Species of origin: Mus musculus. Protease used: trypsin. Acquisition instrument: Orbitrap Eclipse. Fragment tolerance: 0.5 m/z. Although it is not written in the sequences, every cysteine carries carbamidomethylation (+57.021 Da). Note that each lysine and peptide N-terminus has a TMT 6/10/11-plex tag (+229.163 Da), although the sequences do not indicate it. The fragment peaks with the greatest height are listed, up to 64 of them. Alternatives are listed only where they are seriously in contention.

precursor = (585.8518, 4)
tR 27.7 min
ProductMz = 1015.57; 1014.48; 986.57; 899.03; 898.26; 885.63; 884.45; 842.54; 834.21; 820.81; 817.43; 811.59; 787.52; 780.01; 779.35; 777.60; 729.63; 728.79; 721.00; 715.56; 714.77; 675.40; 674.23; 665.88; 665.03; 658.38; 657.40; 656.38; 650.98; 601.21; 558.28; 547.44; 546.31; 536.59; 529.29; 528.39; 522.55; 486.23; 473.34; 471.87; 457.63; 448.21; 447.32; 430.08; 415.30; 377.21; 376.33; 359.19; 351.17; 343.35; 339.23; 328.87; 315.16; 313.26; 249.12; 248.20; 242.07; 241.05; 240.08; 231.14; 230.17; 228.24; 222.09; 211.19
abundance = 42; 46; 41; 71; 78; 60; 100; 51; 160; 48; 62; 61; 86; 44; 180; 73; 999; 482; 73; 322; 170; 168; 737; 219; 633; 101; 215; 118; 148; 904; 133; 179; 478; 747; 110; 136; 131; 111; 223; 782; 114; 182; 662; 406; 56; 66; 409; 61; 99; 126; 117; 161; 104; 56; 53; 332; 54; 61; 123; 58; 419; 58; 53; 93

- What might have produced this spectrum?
  LQGGKEEQQPLQVAK 0.99

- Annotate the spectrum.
  y_1 at 376.33, y_2 at 447.32, y_3 at 546.31, y_4 at 674.23, y_5 at 787.52, y_6 at 884.45, b_1 at 343.35, b_5^2 at 471.87, b_6^2 at 536.59, b_7^2 at 601.21, b_8^2 at 665.03, b_9^2 at 728.79, b_10^2 at 777.60, b_11^2 at 834.21, y_1-NH3 at 359.19, y_4-NH3 at 657.40, a_1 at 315.16, b_3 or y_3-H2O at 528.39, y_1 13C at 377.21, y_2 13C at 448.21, y_3 13C at 547.44, y_4-NH3 13C at 658.38, y_4 13C at 675.40, y_6 13C at 885.63

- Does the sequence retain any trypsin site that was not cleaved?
  1; cleavage was missed after K5.

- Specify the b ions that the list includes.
  b1, b5, b6, b7, b8, b9, b10 and b11.

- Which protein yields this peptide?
  Synaptopodin-2 (Synpo2, Q91YE8), residues 21 to 35.